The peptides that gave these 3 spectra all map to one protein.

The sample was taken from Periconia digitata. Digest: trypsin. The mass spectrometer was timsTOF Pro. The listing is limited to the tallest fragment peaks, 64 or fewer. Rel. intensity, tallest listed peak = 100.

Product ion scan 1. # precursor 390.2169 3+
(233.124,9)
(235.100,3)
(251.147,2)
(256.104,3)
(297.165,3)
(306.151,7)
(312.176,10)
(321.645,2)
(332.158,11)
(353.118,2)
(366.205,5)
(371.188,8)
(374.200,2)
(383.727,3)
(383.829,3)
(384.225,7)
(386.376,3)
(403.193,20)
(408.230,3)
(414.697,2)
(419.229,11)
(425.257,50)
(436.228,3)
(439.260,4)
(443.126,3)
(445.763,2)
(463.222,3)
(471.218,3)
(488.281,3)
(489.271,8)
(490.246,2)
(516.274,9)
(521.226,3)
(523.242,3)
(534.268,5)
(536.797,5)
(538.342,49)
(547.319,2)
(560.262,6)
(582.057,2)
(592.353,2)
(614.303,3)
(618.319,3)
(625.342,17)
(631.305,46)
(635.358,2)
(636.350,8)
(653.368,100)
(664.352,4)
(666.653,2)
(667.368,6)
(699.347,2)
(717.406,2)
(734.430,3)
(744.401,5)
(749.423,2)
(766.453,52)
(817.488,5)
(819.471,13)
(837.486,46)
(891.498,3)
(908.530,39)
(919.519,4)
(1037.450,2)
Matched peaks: 312.176 y2, 425.257 y3, 538.342 y4, 653.368 y5, 766.453 y6, 383.727 y6^2, 837.486 y7, 908.530 y8, 332.158 b3, 403.193 b4, 516.274 b5, 631.305 b6, 408.230 y3-17, 635.358 y5-18, 636.350 y5-17, 749.423 y6-17, 819.471 y7-18, 891.498 y8-17, 445.763 y8-18^2, 233.124 a2, 488.281 a5, 251.147 IH internal, 371.188 AAID internal, 419.229 YAAI internal
Peptide: PYAAIDLIHR, probability 0.99

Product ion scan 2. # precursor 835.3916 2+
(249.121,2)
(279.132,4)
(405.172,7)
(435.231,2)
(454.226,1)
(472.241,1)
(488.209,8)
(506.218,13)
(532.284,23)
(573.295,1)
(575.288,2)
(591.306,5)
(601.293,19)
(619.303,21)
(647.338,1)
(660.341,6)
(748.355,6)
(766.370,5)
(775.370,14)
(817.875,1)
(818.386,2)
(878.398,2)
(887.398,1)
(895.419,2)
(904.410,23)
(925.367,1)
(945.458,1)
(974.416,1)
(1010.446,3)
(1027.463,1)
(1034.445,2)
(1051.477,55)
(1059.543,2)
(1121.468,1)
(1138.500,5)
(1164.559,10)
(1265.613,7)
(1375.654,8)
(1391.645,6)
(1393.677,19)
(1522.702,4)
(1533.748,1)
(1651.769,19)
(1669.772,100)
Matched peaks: 279.132 y2, 435.231 y3, 532.284 y4, 660.341 y5, 775.370 y6, 904.410 y7, 1051.477 y8, 1164.559 y9, 1265.613 y10, 1393.677 y11, 1522.702 y12, 405.172 b3, 506.218 b4, 619.303 b5, 766.370 b6, 895.419 b7, 1010.446 b8, 1138.500 b9, 1391.645 b11, 887.398 y7-17, 1034.445 y8-17, 1375.654 y11-18, 488.209 b4-18, 601.293 b5-18, 748.355 b6-18, 878.398 b7-17, 1121.468 b9-17, 249.121 a2, 591.306 a5, 1669.772 precursor
Peptide: FEQTIFEDQPRPY, probability 0.99

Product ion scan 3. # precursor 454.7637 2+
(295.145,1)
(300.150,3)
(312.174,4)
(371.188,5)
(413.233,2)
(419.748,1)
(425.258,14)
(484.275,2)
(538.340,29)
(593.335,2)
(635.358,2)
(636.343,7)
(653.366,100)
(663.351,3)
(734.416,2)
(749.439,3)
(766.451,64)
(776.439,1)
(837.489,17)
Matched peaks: 312.174 y2, 425.258 y3, 538.340 y4, 653.366 y5, 766.451 y6, 837.489 y7, 371.188 b4, 484.275 b5, 734.416 b7, 295.145 y2-17, 635.358 y5-18, 636.343 y5-17, 300.150 AID internal, 413.233 AIDL internal
Peptide: AAIDLIHR, probability 0.99

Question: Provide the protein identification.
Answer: Zinc finger CHCC-type domain-containing protein (PDIGIT_LOCUS2939, A0A9W4U601).

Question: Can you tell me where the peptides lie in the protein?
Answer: FEQTIFEDQPRPY (102-114), PYAAIDLIHR (113-122), AAIDLIHR (115-122).

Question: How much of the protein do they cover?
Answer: 10% of the sequence (21 out of 208 residues).